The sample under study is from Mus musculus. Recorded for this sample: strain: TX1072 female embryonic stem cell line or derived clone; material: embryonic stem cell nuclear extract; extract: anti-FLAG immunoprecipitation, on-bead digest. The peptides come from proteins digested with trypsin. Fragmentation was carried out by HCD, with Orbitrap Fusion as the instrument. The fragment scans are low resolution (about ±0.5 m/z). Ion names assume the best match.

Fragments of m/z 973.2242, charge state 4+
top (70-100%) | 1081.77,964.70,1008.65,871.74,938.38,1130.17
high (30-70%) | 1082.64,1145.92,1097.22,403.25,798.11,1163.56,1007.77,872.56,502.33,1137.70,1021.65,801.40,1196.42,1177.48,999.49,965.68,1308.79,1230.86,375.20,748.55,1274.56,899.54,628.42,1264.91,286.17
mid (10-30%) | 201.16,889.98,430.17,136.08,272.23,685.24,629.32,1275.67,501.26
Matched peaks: 272.23 (y2 +PR) | 501.26 (y4 +TQ) | 801.40 (y7 +TAQ) | 938.38 (y8 +H) | 748.55 (y13++) | 798.11 (y14++ +V) | 964.70 (y16++ +WF) | 1007.77 (y17++ +S) | 1081.77 (y18++ +F) | 1145.92 (y19++ +Q) | 1097.22 (y28+++) | 201.16 (b2 +VT) | 403.25 (b4 +CV) | 502.33 (b5 +V) | 1274.56 (b12) | 286.17 (b3-H2O) | 1130.17 (y29+++ or b30+++) | 1275.67 (b12 13C)
Possible sequences: {"VTCVVVDISKDDPEVQFSWFVDDVEVHTAQTQPR with an M+1 precursor": "85%"}
Formula: C172H262N44O57S
Bond coverage: 15 of 33
Residues the ladder does not order: V1-T2, C3-V4, D7-D12, P13-V15, W19-F20, D22-V26, T28-Q30, T31-Q32, P33-R34